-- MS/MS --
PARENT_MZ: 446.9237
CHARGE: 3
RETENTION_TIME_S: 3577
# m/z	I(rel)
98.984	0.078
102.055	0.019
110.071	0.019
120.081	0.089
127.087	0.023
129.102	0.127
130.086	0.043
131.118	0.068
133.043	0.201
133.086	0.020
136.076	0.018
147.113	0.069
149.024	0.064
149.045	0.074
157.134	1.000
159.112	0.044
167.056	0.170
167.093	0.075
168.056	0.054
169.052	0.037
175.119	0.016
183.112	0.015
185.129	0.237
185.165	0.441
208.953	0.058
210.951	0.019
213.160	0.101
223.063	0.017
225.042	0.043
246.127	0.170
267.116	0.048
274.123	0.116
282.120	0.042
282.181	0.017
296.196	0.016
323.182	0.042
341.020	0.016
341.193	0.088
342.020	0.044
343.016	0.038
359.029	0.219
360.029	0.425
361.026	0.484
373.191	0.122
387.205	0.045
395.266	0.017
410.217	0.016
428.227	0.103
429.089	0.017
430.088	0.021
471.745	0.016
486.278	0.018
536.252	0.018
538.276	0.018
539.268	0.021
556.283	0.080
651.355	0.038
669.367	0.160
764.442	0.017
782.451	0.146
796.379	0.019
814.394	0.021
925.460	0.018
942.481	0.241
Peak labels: 157.134 is a(2), 942.481 is y(7), 185.129 is b(2), 133.043 is immonium C(cam), 669.367 is y(5), 782.451 is y(6), 129.102 is y(1)-H2O, 373.191 is int(VIC(+57.02)), 428.227 is y(3), 341.193 is y(2), 556.283 is y(4), 147.113 is y(1), 387.205 is int(IC(+57.02)L), 130.086 is y(1)-NH3, 323.182 is y(2)-H2O, 651.355 is y(5)-H2O, 110.071 is immonium H, 925.460 is y(7)-NH3, 486.278 is int(IVIC(+57.02)), 538.276 is y(4)-H2O, 764.442 is y(6)-H2O, 471.745 is y(7) 2+, 410.217 is y(3)-H2O
Assignment: AIVIC(+57.02)LLQSH(+57.02)K - fairly high
Matched intensity: 46%
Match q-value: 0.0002
Measured neutral mass: 1337.749 Da
Order not shown by the fragments: A1-I2, V3-I4

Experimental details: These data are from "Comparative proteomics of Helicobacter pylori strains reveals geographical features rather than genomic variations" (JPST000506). The sample: organism: Helicobacter pylori. Protease: trypsin.